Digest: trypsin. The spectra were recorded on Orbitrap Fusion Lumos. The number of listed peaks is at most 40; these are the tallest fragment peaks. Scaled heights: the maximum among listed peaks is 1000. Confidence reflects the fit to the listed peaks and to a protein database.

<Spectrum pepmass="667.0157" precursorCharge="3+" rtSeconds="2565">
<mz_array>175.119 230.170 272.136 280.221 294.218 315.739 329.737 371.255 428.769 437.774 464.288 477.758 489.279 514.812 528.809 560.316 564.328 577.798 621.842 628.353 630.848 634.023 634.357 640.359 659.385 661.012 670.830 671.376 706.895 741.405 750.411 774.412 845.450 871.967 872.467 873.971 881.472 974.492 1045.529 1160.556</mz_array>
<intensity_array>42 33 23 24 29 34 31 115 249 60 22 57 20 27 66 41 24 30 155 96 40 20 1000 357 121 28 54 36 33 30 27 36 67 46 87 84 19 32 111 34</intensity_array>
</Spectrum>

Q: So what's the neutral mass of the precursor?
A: 1998.025 Da [(m/z − 1.00728) × 3].

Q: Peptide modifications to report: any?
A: Yes. Reportable: a TMT 6/10/11-plex tag on the N-terminus, a TMT 6/10/11-plex tag on K1 and phosphorylation on T3.

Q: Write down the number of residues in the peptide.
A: Its length is 14 residues.

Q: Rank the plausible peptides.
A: [TMT6plex]-K[TMT6plex]AT[Phospho]DAEADVASLNR, 0.99

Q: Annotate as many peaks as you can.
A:
175.119,y1
489.279,y4
560.316,y5
659.385,y6
774.412,y7
845.450,y8
974.492,y9
1045.529,y10
1160.556,y11
294.218,b1++
329.737,b2++
477.758,b4++
577.798,b6++
670.830,b8++
272.136,y2-NH3
371.255,b3-H3PO4++
428.769,b4-H3PO4++
464.288,b5-H3PO4++
528.809,b6-H3PO4++
564.328,b7-H3PO4++
621.842,b8-H3PO4++
671.376,b9-H3PO4++
706.895,b10-H3PO4++
750.411,b11-H3PO4++
634.357,parent-H3PO4+++
661.012,parent-H2O+++
230.170,whole tag

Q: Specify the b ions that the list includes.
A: b1, b2, b4, b6 and b8.

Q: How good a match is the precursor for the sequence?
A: That is an error of +3.2 ppm, since the calculated m/z is 667.0136.

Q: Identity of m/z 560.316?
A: m/z 560.316: y5, the last 5 residues (ASLNR), charge 1+.

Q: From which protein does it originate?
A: Tropomyosin beta chain (Tpm2, P58774), residues 77 to 90; the same sequence is also encoded elsewhere (other genes: 1).